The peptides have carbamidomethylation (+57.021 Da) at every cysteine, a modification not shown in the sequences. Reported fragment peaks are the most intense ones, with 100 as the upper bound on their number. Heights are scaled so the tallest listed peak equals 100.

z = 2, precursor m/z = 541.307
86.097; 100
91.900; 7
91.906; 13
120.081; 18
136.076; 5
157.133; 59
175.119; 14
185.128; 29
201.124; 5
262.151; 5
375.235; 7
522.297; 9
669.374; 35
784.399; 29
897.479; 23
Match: ALLDFFLSR
Certainty: 99%
Elemental formula: C52H80N12O13
Monoisotopic mass: 1080.5968 Da
Observed mass: 1080.599 Da
Stretches of unproven order: A1-L2
Annotated peaks:
86.097  immonium L/I
120.081  immonium F
157.133  a2
175.119  y1
185.128  b2
201.124  int. LS
262.151  y2
375.235  y3
522.297  y4
669.374  y5
784.399  y6
897.479  y7

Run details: Proteins were digested with trypsin. Fragment spectra were generated by HCD and measured on Q Exactive HF.